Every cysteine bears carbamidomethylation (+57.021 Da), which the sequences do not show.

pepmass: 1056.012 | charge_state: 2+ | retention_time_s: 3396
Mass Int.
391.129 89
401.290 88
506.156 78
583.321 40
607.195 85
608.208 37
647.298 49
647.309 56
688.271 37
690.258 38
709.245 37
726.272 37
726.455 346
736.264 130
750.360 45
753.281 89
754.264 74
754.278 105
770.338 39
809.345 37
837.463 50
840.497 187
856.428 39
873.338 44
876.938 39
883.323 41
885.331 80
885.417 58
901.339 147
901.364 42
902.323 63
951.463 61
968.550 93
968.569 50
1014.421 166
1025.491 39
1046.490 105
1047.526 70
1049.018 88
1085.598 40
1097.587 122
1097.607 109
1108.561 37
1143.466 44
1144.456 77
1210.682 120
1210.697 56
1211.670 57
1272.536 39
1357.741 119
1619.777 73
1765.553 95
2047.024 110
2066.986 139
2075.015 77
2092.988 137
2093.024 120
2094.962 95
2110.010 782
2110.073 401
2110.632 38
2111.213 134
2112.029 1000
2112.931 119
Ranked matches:
- DM(+15.99)QDTFFIEQNPDILLR	99%
Formula: C93H143N23O31S
Monoisotopic mass: 2110.0041 Da
Source protein: Phenylalanine--tRNA ligase alpha subunit (pheS, A0A3M7TI50)
Residues: 147-163
Taxon: Chryseobacterium nematophagum
Measured neutral mass: 2110.009 Da
Peaks accounted for: 726.46 is y6; 840.50 is y7; 1014.42 is b8; 901.34 is b7; 736.26 is b6-H2O; 1097.59 is y9; 1210.68 is y10; 1357.74 is y11; 754.28 is b6; 968.55 is y8; 391.13 is b3; 401.29 is y3; 607.20 is b5; 506.16 is b4; 1143.47 is b9; 883.32 is b7-H2O; 726.27 is a6

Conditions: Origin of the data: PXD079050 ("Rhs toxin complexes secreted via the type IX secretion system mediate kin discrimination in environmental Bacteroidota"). The sample was sourced from Chryseobacterium nematophagum. Sample conditions: material: culture supernatant (secreted proteins); time: overnight culture; extract: TCA precipitation. The proteins had been digested by trypsin. Analysis was carried out on timsTOF HT.